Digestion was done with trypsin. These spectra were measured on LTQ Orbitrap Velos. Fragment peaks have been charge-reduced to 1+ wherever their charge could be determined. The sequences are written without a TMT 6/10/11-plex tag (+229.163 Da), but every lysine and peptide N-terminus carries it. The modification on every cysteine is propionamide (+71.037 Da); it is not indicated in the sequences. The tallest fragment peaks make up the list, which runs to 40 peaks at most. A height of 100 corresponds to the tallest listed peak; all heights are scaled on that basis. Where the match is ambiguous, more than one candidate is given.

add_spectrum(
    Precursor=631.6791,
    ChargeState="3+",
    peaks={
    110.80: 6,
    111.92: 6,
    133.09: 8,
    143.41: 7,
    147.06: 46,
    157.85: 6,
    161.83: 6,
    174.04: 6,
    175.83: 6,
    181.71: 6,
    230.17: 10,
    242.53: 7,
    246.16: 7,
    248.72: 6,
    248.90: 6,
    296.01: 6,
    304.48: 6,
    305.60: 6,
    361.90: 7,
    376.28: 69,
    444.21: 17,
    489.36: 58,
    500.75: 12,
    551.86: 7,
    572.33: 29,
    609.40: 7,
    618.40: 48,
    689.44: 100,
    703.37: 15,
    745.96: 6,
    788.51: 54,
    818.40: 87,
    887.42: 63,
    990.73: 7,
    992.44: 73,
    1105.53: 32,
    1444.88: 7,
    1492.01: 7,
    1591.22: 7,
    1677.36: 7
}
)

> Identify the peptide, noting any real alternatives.
DLNMDCIVAEIK, 99%

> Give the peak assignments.
230.17 -> whole tag | 376.28 -> y1 | 489.36 -> y2 | 572.33 -> b3 | 618.40 -> y3 | 689.44 -> y4 | 703.37 -> b4 | 788.51 -> y5 | 818.40 -> b5 | 992.44 -> b6 | 1105.53 -> b7

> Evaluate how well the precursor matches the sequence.
Calc. m/z 631.6790, error +0.1 ppm.

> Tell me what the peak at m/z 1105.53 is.
What appears at m/z 1105.53 is b7, namely the first 7 residues (DLNMDCI), charge 1+.

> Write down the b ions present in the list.
b3, b4, b5, b6 and b7.

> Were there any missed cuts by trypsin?
Zero missed sites.